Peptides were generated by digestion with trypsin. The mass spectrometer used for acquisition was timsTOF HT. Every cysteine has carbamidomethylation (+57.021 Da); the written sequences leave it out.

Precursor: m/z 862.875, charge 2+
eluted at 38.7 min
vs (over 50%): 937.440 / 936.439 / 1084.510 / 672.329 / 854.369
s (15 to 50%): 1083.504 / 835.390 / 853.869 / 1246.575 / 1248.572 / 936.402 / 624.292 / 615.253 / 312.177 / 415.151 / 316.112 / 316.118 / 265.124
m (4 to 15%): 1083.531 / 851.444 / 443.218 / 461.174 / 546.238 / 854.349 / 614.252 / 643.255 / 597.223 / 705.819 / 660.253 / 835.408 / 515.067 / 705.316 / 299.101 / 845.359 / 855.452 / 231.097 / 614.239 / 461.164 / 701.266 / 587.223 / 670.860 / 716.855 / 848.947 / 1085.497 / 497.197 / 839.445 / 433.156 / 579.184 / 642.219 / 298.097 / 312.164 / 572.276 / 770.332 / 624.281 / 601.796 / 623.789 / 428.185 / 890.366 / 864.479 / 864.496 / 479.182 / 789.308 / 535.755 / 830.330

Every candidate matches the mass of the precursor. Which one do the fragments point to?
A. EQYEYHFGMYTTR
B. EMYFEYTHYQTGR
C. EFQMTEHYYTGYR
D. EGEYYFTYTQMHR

EGEYYFTYTQMHR, option D. Totals of matched b and y ions: 0 for A, 0 for B, 1 for C and 13 for D.

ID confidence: firm, 99%
Fragment annotation: 312.177 = y2, 443.218 = y3, 672.329 = y5, 835.390 = y6, 936.439 = y7, 1083.504 = y8, 1246.575 = y9, 623.789 = y9 2+, 705.316 = y10 2+, 316.112 = b3, 479.182 = b4, 789.308 = b6, 890.366 = b7, 461.164 = b4-H2O, 853.869 = p-H2O 2+, 854.369 = p-NH3 2+, 705.819 = y10 2+ isotope, 937.440 = y7 isotope